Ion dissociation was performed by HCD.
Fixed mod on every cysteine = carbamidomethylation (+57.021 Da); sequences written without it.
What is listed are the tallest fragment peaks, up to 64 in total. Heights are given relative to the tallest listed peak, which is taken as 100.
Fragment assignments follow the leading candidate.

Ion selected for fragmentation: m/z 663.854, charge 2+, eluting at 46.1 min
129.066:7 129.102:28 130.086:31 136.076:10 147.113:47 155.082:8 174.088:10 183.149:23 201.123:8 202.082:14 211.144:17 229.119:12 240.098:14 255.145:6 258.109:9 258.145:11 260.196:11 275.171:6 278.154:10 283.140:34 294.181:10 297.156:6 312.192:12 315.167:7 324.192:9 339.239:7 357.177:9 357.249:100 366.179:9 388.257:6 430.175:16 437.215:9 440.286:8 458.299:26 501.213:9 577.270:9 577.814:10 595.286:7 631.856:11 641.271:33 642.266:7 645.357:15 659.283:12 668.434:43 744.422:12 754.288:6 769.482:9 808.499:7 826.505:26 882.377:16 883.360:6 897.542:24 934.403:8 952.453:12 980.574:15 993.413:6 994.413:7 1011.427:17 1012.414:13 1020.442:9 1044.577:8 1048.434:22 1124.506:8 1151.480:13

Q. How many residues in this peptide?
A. 13 residues long.

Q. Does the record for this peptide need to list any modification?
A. Yes, it carries oxidation on M4.

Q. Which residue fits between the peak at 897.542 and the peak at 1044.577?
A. Spacing 147.035 -> methionine (M) with oxidation, residue mass 147.035.

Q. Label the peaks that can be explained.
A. y(1) +K (147.113) | y(2) +L (260.196) | y(3) +P (357.249) | y(4) +T (458.299) | y(6) +PI (668.434) | y(7) +T (769.482) | y(8) +G (826.505) | y(9) +A (897.542) | y(10) +M(+15.99) (1044.577) | b(2) +PG (155.082) | b(3) +Q (283.140) | b(4) +M(+15.99) (430.175) | b(5) +A (501.213) | b(7) +GT (659.283) | y(1)-H2O (129.102) | y(1)-NH3 (130.086) | y(3)-H2O (339.239) | y(4)-H2O (440.286) | y(8)-H2O (808.499) | y(10)-CH4SO (980.574) | y(11)-H2O(2+) (577.814) | b(4)-CH4SO (366.179) | b(5)-CH4SO (437.215) | b(7)-CH4SO (595.286) | b(7)-H2O (641.271) | b(10)-H2O (952.453) | a(3) (255.145) | precursor-CH4SO(2+) (631.856) | internal-AG (129.066) | internal-PI-CO (183.149) | internal-PI (211.144) | internal-TPI-H2O (294.181) | internal-TPI (312.192)

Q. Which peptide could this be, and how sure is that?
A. PGQM(+15.99)AGTPITPLK [very strong, 99%]

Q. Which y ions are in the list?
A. y1, y2, y3, y4, y6, y7, y8, y9 and y10.